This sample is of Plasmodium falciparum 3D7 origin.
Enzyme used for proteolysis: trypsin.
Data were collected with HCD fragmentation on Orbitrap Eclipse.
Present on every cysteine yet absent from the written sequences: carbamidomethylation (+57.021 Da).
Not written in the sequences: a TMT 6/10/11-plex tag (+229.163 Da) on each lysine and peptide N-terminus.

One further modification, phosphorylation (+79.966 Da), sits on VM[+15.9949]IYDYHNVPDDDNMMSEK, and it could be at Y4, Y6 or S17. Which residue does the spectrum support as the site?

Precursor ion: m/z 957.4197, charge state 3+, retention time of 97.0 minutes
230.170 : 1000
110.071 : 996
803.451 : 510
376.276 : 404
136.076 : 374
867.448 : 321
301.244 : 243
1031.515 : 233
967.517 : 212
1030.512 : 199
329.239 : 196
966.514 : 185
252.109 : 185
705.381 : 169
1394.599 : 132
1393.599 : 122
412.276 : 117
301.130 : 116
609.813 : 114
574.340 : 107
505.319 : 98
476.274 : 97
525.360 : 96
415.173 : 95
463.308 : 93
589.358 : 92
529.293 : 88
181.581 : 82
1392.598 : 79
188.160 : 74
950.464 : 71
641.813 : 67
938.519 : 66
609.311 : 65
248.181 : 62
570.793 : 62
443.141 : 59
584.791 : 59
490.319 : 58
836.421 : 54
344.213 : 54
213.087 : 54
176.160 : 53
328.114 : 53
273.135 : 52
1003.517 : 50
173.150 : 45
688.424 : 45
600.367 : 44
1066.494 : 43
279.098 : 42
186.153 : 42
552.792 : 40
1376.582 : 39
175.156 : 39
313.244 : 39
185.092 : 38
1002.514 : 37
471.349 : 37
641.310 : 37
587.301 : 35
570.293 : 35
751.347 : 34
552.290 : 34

Assigned site S17: VM[+15.9949]IYDYHNVPDDDNMMS[+79.9663]EK. Modification at S17 explains b8++ at 641.310 and b6 at 1030.512; modification at Y6 does not. There is a fit between b8++ at 641.310, b5 at 867.448 and b6 at 1030.512 and S17, and none between b8++ at 641.310, b5 at 867.448 and b6 at 1030.512 and Y4.

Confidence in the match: 0.99
Annotation:
376.276,y1
505.319,y2
329.239,b1
476.274,b2
589.358,b3
867.448,b5
1030.512,b6
641.310,b8++
574.340,y3-H3PO4
705.381,y4-H3PO4
836.421,y5-H3PO4
950.464,y6-H3PO4
1392.598,y10-H3PO4
412.276,b2-CH4SO
525.360,b3-CH4SO
688.424,b4-CH4SO
803.451,b5-CH4SO
966.514,b6-CH4SO
301.244,a1
1002.514,a6
185.092,internal PD-CO
213.087,internal PD
252.109,internal HN
273.135,internal YH-CO
279.098,internal YD
301.130,internal YH
328.114,internal PDD
415.173,internal YHN
443.141,internal PDDD
110.071,immonium H
136.076,immonium Y
230.170,intact tag
967.517,b6-CH4SO M+1
1031.515,b6 M+1
1393.599,y10-H3PO4 M+1
1394.599,y10-H3PO4 M+2